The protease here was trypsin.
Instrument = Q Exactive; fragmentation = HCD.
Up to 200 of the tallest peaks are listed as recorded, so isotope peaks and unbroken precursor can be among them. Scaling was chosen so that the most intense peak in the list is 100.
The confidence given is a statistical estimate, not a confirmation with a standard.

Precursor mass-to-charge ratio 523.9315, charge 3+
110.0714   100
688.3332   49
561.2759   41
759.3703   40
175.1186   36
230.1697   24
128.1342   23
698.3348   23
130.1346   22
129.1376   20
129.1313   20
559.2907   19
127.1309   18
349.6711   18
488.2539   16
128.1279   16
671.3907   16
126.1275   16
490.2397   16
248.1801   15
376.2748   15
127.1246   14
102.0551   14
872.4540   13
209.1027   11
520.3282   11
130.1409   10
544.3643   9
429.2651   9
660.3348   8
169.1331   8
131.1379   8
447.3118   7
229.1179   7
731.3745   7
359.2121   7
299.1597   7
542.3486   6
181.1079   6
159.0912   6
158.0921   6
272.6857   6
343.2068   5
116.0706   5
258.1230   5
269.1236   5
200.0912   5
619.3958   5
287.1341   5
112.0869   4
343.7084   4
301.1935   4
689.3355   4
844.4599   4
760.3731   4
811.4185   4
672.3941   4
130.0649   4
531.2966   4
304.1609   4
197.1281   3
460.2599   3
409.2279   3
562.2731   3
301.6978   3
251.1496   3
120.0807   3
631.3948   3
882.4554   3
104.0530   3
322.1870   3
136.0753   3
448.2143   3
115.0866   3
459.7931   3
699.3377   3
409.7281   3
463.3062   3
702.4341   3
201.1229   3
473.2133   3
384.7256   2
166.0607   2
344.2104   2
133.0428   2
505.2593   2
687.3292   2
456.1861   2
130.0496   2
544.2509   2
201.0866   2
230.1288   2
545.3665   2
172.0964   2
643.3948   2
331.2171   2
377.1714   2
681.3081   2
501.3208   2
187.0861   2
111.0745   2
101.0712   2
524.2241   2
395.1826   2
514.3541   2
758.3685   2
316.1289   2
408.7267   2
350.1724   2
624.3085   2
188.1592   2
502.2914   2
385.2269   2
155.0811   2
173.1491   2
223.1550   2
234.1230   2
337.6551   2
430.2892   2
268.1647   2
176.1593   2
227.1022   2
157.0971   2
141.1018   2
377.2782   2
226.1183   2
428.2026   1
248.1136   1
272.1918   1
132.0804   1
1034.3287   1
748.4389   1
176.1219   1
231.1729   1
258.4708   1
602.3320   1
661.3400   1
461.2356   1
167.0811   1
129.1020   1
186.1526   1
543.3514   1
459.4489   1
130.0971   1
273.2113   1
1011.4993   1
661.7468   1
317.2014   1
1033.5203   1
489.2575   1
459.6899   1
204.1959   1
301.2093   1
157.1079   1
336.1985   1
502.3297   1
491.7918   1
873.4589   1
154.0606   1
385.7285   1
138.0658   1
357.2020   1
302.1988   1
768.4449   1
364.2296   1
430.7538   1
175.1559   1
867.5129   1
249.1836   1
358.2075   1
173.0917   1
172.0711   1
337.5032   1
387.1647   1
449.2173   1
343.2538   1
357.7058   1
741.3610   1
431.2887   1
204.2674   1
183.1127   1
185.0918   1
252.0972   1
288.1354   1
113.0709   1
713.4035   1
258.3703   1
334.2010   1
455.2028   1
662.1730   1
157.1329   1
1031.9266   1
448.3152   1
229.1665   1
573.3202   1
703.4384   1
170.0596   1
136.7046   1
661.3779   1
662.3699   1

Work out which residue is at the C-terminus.
The residue is arginine (R).

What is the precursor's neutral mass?
1568.773 Da. Working: subtract the proton mass 1.00728 from the m/z, then multiply by 3.

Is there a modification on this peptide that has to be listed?
The answer is yes: a TMT 6/10/11-plex tag on the N-terminus.

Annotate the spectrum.
imm E at 102.0551, imm H at 110.0714, imm H isotope at 111.0745, imm R-NH3 at 112.0869, tag reporter at 126.1275, tag reporter at 127.1246, tag reporter at 127.1309, tag reporter at 128.1279, tag reporter at 128.1342, tag reporter at 129.1313, tag reporter at 129.1376, tag reporter at 130.1346, tag reporter at 130.1409, tag reporter at 131.1379, y1-H2O at 157.1079, y1-NH3 at 158.0921, imm W at 159.0912, int EA-CO at 173.0917, y1 at 175.1186, y1 isotope at 176.1219, int HA-CO at 181.1079, int EA at 201.0866, int HA at 209.1027, int LH-CO at 223.1550, int AW-CO at 230.1288, whole tag at 230.1697, whole tag isotope at 231.1729, int LH at 251.1496, int AW at 258.1230, y2-NH3 at 287.1341, int WE-CO at 288.1354, y2 at 304.1609, int WE at 316.1289, int ALH at 322.1870, a1 at 331.2171, y5++ at 349.6711, y5++ isotope at 350.1724, b1 at 359.2121, int AWE at 387.1647, int HAW at 395.1826, a2 at 460.2599, y3-NH3 at 473.2133, b2 at 488.2539, b2 isotope at 489.2575, y3 at 490.2397, b7++ at 505.2593, int HAWE at 524.2241, a3 at 531.2966, y4-NH3 at 544.2509, b3 at 559.2907, y4 at 561.2759, a4 at 660.3348, a4 isotope at 661.3400, y5-NH3 at 681.3081, b4 at 688.3332, b4 isotope at 689.3355, y5 at 698.3348, y5 isotope at 699.3377, a5 at 731.3745, b5-H2O at 741.3610, b5 at 759.3703, b5 isotope at 760.3731, y6 at 811.4185, a6 at 844.4599, b6 at 872.4540, b6 isotope at 873.4589, y7 at 882.4554, y8 at 1011.4993

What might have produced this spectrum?
1. [TMT6plex]-EEAEALHAWER (secure, 99%)